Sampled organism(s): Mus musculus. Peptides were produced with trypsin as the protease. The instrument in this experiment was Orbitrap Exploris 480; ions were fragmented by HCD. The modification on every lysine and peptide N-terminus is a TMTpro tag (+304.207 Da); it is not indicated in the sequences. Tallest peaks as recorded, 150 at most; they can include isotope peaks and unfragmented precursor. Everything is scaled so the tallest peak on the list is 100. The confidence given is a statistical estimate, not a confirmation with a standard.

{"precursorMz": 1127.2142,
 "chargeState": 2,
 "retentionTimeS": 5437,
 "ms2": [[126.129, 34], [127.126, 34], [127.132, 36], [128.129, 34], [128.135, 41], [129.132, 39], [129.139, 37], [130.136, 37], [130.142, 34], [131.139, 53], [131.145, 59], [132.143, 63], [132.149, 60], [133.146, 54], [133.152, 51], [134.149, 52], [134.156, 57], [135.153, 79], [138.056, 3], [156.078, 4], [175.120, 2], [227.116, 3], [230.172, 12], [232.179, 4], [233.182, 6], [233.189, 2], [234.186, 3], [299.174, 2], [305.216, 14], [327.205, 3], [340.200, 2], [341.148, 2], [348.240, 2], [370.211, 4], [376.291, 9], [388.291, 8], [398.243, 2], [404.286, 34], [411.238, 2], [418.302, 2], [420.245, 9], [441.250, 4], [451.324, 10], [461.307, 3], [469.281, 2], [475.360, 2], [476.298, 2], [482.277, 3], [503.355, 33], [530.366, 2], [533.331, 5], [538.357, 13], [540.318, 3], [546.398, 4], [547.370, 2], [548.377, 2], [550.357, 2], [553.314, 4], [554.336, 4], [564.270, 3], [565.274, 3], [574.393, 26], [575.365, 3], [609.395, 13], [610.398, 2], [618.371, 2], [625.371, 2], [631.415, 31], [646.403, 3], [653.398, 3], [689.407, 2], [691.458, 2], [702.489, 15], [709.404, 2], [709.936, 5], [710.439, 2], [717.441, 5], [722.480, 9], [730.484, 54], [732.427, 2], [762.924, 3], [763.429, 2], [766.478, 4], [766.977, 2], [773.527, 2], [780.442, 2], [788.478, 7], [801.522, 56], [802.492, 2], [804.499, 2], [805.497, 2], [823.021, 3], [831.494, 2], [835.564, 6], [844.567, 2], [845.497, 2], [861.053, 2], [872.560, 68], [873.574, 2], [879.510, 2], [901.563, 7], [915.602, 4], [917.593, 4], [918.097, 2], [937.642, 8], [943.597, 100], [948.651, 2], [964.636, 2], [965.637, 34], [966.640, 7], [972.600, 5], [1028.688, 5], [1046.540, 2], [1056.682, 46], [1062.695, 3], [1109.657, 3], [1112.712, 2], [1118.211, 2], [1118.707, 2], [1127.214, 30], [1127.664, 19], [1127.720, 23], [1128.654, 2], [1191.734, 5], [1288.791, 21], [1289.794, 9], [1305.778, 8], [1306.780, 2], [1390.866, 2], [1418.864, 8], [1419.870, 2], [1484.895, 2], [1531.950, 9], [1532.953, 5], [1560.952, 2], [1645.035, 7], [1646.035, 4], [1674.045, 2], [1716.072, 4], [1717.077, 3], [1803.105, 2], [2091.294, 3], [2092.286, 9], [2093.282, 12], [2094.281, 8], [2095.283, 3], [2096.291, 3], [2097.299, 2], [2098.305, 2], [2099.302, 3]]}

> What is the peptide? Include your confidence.
DLKPENLLLASK, 0.99

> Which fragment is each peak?
y1+ +K	451.324
y2+ +S	538.357
y3+ +A	609.395
y4+ +L	722.480
y5+ +L	835.564
y6+ +L	948.651
y9+ +PEN	1288.791
y10++ +K	861.053
y11++ +L	917.593
b1+ +D	420.245
b2+ +L	533.331
b3+ +K	965.637
b4+ +P	1062.695
b5+ +E	1191.734
b6+ +N	1305.778
b6++	653.398
b7+ +L	1418.864
b7++	709.936
b8+ +L	1531.950
b8++	766.478
b9+ +L	1645.035
b9++	823.021
b10+ +A	1716.072
b11+ +S	1803.105
a3+	937.642
a7+	1390.866
prec-H2O++	1118.211
prec++	1127.214
internal PEN	341.148
tag ion	305.216
reporter ion	126.129
reporter ion	127.126
reporter ion	127.132
reporter ion	128.129
reporter ion	128.135
reporter ion	129.132
reporter ion	129.139
reporter ion	130.136
reporter ion	130.142
reporter ion	131.139
reporter ion	131.145
reporter ion	132.143
reporter ion	132.149
reporter ion	133.146
reporter ion	133.152
reporter ion	134.149
reporter ion	134.156
reporter ion	135.153
y3+ isotope	610.398
b7++ isotope	710.439
b8++ isotope	766.977
y11++ isotope	918.097
b3+ isotope	966.640
prec-H2O++ isotope	1118.707
prec++ isotope	1127.720
y9+ isotope	1289.794
b6+ isotope	1306.780
b7+ isotope	1419.870
b8+ isotope	1532.953
b9+ isotope	1646.035
b10+ isotope	1717.077

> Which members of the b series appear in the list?
b1, b2, b3, b4, b5, b6, b7, b8, b9, b10 and b11.

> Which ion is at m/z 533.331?
The ion observed at m/z 533.331 is b2+. It represents the first 2 residues (DL), charge 1+.

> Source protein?
Calcium/calmodulin-dependent protein kinase type II subunit alpha (Camk2a, P11798), residues 135 to 146; it is shared, with other genes numbering 3.

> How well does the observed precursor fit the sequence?
The m/z should be 1127.2036 in theory, so the error is +9.4 ppm.